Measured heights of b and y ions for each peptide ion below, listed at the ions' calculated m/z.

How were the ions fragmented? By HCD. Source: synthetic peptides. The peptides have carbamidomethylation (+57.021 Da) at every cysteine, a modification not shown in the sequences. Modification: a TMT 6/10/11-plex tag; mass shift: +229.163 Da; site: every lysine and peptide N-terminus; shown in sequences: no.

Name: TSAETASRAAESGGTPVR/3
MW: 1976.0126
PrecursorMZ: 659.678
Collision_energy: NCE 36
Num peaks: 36
175.119 100 y1
274.187 2 y2
331.218 17 b1
337.185 2 y7²⁺
371.240 16 y3
418.250 8 b2
472.288 2 y4
489.287 13 b3
517.277 33 b8²⁺
529.309 5 y5
550.794 4 y11²⁺
552.796 5 b9²⁺
586.331 22 y6
588.315 8 b10²⁺
594.310 4 y12²⁺
618.330 56 b4
629.829 7 y13²⁺
652.836 36 b11²⁺
673.363 60 y7
680.352 63 y14²⁺
696.352 7 b12²⁺
719.377 27 b5
724.863 8 b13²⁺
744.874 9 y15²⁺
753.373 38 b14²⁺
780.392 12 y16²⁺
790.414 52 b6
802.405 31 y8
803.897 97 b15²⁺
823.908 42 y17²⁺
852.424 16 b16²⁺
873.442 37 y9
877.446 11 b7
901.958 52 b17²⁺
944.480 51 y10
1606.787 2 b15

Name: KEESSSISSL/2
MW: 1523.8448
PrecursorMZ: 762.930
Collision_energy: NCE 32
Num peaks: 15
132.102 5 y1
219.134 15 y2
306.166 7 y3
510.292 16 b5²⁺
553.808 100 b6²⁺
610.350 83 b7²⁺
653.866 90 b8²⁺
697.382 36 b9²⁺
716.471 2 b2
845.513 3 b3
932.545 2 b4
1019.577 3 b5
1106.609 9 b6
1219.693 6 b7
1306.725 3 b8

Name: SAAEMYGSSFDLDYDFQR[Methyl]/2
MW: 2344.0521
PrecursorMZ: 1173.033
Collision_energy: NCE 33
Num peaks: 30
189.135 29 y1
317.202 26 b1
388.239 31 b2
459.276 35 b3
464.262 100 y3
579.289 9 y4
588.319 74 b4
719.360 61 b5
742.352 84 y5
857.379 9 y6
882.423 51 b6
939.444 22 b7
970.463 51 y7
1026.476 21 b8
1085.490 8 y8
1113.508 9 b9
1232.558 12 y9
1260.577 7 b10
1319.590 8 y10
1375.604 35 b11
1406.622 10 y11
1463.644 31 y12
1488.688 10 b12
1603.715 32 b13
1626.707 18 y13
1757.748 15 y14
1766.778 4 b14
1881.805 15 b15
1886.790 8 y15
1957.827 7 y16

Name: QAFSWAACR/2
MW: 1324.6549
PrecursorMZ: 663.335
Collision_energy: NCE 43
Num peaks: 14
175.119 82 y1
335.150 15 y2
358.229 100 b1
406.187 15 y3
429.266 67 b2
477.224 18 y4
576.334 45 b3
663.366 75 b4
750.335 11 y6
849.446 14 b5
897.404 8 y7
920.483 11 b6
968.441 13 y8
991.520 3 b7

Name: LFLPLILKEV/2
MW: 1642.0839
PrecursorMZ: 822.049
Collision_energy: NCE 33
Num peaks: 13
343.254 40 b1
490.323 51 b2
603.407 73 b3
698.988 26 b8²⁺
717.471 21 y4
763.510 35 b9²⁺
830.555 9 y5
926.628 10 b6
943.639 7 y6
1039.712 11 b7
1040.692 100 y7
1153.776 16 y8
1300.844 18 y9

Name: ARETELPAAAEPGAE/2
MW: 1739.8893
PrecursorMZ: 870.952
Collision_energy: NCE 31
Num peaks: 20
148.060 6 y1
219.098 8 y2
276.119 6 y3
373.172 100 y4
502.214 3 y5
513.793 1 b7²⁺
549.311 4 b8²⁺
584.830 11 b9²⁺
586.351 2 b3
620.348 12 b10²⁺
684.870 24 b11²⁺
733.396 3 b12²⁺
797.425 2 b14²⁺
812.378 3 y9
816.441 7 b5
929.525 7 b6
1097.615 2 b8
1168.652 2 b9
1239.689 3 b10
1368.732 10 b11

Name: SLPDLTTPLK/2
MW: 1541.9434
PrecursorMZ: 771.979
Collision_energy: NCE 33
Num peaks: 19
317.202 43 b1
376.276 32 y1
430.286 100 b2
489.360 2 y2
527.339 1 b3
557.339 3 y8²⁺
586.413 70 y3
613.882 4 y9²⁺
642.366 54 b4
687.460 22 y4
755.450 15 b5
788.508 18 y5
856.498 11 b6
901.592 31 y6
957.545 16 b7
1016.619 3 y7
1113.672 53 y8
1167.682 5 b9
1226.756 5 y9

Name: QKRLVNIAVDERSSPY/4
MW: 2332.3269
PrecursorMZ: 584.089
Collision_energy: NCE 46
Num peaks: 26
182.081 10 y1
279.134 83 y2
291.201 18 b3³⁺
328.895 3 b4³⁺
358.247 20 b2²⁺
361.918 7 b5³⁺
366.166 4 y3
399.933 49 b6³⁺
436.298 11 b3²⁺
437.627 18 b7³⁺
461.306 20 b8³⁺
492.840 8 b4²⁺
494.329 2 b9³⁺
532.671 21 b10³⁺
542.374 14 b5²⁺
599.395 100 b6²⁺
609.299 13 y5
627.719 3 b12³⁺
655.937 25 b7²⁺
691.456 24 b8²⁺
738.342 53 y6
740.990 4 b9²⁺
798.503 23 b10²⁺
853.369 20 y7
863.025 4 b11²⁺
952.437 9 y8

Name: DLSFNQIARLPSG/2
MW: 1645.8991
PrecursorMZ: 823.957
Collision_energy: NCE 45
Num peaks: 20
163.071 3 y2
260.124 41 y3
345.197 100 b1
373.208 5 y4
458.281 32 b2
529.309 8 y5
545.313 70 b3
600.346 10 y6
637.856 7 b9²⁺
692.382 36 b4
713.430 6 y7
806.425 46 b5
841.489 5 y8
934.483 39 b6
955.532 7 y9
1047.567 7 b7
1102.600 6 y10
1118.604 6 b8
1189.632 5 y11
1302.716 17 y12

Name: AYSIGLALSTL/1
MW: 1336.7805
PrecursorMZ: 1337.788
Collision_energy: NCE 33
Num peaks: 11
233.150 1 y2
301.207 26 b1
464.271 34 b2
551.303 70 b3
664.387 52 b4
721.408 78 b5
834.492 84 b6
905.529 100 b7
1018.613 43 b8
1105.646 19 b9
1206.693 4 b10

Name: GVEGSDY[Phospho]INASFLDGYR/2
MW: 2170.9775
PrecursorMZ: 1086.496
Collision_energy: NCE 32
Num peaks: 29
175.119 16 y1
287.192 10 b1
338.182 2 y2
386.260 19 b2
395.204 100 y3
510.231 7 y4
515.303 27 b3
572.324 6 b4
623.315 5 y5
659.356 4 b5
770.383 3 y6
774.383 23 b6
857.415 6 y7
928.452 4 y8
1017.413 5 b7
1042.495 5 y9
1130.497 6 b8
1155.579 2 y10
1244.540 4 b9
1315.577 4 b10
1398.609 8 y11
1402.609 2 b11
1513.636 1 y12
1549.677 1 b12
1600.668 1 y13
1657.689 5 y14
1662.761 2 b13
1777.788 11 b14
1997.873 2 b16